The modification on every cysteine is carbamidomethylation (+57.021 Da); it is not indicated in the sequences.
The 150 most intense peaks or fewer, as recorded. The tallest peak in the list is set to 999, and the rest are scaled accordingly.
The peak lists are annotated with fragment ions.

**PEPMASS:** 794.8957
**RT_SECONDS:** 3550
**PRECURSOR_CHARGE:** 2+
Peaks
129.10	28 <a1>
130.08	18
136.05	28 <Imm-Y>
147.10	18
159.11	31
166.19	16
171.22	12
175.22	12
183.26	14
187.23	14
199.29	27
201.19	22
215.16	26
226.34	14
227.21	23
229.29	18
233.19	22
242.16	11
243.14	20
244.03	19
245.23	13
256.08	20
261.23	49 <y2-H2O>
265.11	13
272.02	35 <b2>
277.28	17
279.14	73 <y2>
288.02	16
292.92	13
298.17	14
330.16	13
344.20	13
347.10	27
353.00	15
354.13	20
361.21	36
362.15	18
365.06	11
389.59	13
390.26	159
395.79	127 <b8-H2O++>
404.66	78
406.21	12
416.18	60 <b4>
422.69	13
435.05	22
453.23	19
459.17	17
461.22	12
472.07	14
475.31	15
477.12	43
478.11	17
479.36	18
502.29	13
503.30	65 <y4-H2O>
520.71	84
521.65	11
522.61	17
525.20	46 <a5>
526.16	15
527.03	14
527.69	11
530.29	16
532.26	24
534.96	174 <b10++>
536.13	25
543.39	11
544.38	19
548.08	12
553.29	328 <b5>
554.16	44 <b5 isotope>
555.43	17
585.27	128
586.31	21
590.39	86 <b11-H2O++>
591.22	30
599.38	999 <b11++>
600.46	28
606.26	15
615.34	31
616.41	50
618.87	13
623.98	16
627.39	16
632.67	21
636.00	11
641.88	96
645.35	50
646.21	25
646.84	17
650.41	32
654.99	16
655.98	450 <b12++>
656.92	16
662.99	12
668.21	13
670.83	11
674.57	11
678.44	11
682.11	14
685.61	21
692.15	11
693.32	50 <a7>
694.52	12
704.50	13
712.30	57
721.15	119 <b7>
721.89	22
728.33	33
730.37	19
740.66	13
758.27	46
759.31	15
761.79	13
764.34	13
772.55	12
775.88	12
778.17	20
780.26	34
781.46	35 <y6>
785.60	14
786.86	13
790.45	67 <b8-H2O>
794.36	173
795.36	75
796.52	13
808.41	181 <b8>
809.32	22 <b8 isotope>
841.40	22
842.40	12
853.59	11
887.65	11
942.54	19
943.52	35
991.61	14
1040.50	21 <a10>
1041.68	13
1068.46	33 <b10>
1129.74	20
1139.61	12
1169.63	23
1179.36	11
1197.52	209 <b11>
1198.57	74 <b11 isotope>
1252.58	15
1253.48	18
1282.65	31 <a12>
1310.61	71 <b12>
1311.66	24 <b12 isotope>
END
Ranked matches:
#1 RDSGHPASPYEIIF, 0.99
Theoretical neutral mass: 1587.7682 Da | Precursor error: +5.5 ppm | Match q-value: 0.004 | Observed mass: 1587.777 Da | Residues the ladder does not order: R1-D2, S3-G4, P6-A7, P9-Y10, I13-F14

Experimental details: The biological material was derived from Sus scrofa domesticus. Experimental condition: strain: Duroc; material: seminal plasma extracellular vesicles; method: nano-LC C18, Orbitrap Fusion Lumos, positive mode, data-dependent acquisition. Digestion of the proteins employed trypsin. Fragmentation = HCD. MS2 resolution: low (0.5 m/z tolerance).